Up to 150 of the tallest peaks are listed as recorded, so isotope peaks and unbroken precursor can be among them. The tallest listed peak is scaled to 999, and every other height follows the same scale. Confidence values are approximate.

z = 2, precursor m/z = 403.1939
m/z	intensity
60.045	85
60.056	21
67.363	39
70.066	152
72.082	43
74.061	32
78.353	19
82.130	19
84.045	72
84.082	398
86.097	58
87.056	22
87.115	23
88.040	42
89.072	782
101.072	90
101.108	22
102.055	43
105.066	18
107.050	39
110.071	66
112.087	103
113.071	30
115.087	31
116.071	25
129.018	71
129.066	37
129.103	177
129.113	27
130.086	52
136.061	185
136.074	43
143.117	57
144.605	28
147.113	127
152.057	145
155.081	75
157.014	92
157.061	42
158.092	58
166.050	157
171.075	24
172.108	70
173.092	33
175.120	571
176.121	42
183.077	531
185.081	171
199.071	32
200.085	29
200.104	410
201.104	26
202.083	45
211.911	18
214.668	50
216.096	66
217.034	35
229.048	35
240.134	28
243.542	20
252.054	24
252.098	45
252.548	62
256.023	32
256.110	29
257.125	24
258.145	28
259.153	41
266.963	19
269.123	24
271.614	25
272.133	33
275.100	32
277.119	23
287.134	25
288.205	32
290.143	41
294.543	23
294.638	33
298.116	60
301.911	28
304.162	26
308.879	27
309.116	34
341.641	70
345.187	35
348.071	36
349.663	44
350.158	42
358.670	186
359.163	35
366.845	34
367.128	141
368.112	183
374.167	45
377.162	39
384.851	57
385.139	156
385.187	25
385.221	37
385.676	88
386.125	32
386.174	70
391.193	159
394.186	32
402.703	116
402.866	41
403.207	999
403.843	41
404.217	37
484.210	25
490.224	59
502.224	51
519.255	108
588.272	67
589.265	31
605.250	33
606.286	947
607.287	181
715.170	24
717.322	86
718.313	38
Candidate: AQSQTDR 0.95
Modified residues: none; Formula: C30H52N12O14; Calculated mass: 804.3726 Da; Intensity explained: 38%; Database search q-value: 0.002; Source protein: HLA class I histocompatibility antigen, A alpha chain (HLA-A, P04439); Location: 93-99; Precursor neutral mass: 804.373 Da
Ions assigned: y1 (175.12), y2 (290.14), y3 (391.19), y4 (519.26), y5 (606.29), b2 (200.10), b3 (287.13), y1-17 (158.09), y2-18 (272.13), y3-17 (374.17), y4-17 (502.22), y5-18 (588.27), y5-17 (589.27), y5-18^2 (294.64), y6-17 (717.32), y6-18^2 (358.67), y6-17^2 (359.16), b2-17 (183.08), b3-18 (269.12), a2 (172.11), precursor-18^2 (394.19), immonium S (60.05), immonium T (74.06), immonium Q-17 (84.05), immonium D (88.04), immonium Q (101.07), immonium R-17 (112.09), immonium R (129.11), y1 13C (176.12), y5 13C (607.29)

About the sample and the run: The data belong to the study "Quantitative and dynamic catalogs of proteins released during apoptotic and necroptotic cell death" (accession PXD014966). The sample under study is from Homo sapiens. The sample: time: 3 h; method: label-free. Protein cleavage by trypsin. Fragmentation technique: HCD.